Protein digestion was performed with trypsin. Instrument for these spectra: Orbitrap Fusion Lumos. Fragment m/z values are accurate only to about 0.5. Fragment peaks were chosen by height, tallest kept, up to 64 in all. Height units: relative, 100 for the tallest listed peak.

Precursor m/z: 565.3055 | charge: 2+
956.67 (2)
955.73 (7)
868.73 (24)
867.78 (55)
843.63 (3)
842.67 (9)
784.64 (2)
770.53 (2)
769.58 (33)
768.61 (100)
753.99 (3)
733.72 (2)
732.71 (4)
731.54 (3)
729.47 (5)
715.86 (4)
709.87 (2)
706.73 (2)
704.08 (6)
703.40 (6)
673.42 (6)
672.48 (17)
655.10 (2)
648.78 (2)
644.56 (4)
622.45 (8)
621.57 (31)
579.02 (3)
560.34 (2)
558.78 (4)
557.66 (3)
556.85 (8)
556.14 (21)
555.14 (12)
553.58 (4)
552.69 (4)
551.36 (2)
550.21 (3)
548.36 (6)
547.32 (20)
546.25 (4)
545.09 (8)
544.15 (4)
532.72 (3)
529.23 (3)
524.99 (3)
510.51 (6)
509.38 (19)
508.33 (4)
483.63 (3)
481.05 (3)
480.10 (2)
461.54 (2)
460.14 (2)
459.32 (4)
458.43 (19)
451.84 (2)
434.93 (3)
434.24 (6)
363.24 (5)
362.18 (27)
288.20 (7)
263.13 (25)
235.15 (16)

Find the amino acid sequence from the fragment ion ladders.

The uncharged mass of the precursor at m/z 565.3055 (2+) is 1128.596 Da.

The y series is read from the C-terminus and starts from water plus a proton (19.018):
y 458.43: +439.41 = a gap, not read here
y 621.57: +163.14 = Y
y 768.61: +147.04 = F
y 867.78: +99.17 = V
MH+ - last y ion: 261.82 = a mass that would fit D + F, or D + M(+15.99), or M + M, or V + Y

b series, read from the N-terminus, starting from a proton (1.007):
b2 263.13: +262.12 = a mass that would fit D + F, or D + M(+15.99), or M + M, or V + Y
b3 362.18: +99.05 = V
b4 509.38: +147.20 = F
b5 672.48: +163.10 = Y
b6 729.47: +56.99 = G
b7 842.67: +113.20 = L/I
b8 955.73: +113.06 = L/I
End of the b ladder to MH+ - H2O: 155.86 = R

Partial sequence: (262.12 Da)VFYGLLR. Each L may be isoleucine.

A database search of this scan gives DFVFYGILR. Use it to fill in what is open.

Gap 262.12 -> DF (262.095)
Total: 1128.597 Da calculated, 1128.596 Da from the precursor.

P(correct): 99%
Explained peaks: a2 at 235.15; b2 at 263.13; b3 at 362.18; b3 isotope at 363.24; y4 at 458.43; y4 isotope at 459.32; b4 at 509.38; b4 isotope at 510.51; y5 at 621.57; y5 isotope at 622.45; b5 at 672.48; b5 isotope at 673.42; b6 at 729.47; y6 at 768.61; y6 isotope at 769.58; b7 at 842.67; b7 isotope at 843.63; y7 at 867.78; y7 isotope at 868.73; b8 at 955.73; b8 isotope at 956.67